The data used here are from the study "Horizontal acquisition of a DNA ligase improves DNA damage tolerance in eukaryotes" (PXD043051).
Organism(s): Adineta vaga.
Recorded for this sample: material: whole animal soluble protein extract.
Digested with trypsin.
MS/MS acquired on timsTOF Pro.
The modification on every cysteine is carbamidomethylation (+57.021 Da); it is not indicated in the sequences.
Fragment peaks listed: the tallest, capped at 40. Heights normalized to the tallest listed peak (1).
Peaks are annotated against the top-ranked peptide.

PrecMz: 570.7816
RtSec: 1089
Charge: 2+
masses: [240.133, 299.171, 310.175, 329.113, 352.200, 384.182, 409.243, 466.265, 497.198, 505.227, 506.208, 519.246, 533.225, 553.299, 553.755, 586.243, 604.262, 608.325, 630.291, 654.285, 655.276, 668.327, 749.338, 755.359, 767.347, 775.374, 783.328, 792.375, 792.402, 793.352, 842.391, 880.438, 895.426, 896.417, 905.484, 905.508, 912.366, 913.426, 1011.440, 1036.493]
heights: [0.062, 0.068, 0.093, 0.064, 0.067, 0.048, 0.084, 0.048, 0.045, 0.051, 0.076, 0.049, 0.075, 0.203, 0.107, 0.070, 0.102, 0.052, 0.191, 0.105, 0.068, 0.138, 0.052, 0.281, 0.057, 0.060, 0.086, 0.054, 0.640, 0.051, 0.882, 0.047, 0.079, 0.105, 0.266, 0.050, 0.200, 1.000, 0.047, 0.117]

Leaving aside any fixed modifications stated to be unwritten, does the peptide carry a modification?
No modifications to list.

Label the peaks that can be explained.
299.171: b3, 310.175: y2, 409.243: y3, 466.265: y4, 553.299: y5, 668.327: y6, 755.359: y7, 842.391: y8, 895.426: y9-H2O, 913.426: y9

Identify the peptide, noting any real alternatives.
1. NLASSDSGVYK | 99%

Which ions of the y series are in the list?
y2, y3, y4, y5, y6, y7, y8 and y9.

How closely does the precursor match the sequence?
theoretical_mz=570.7802; error=+2.4 ppm.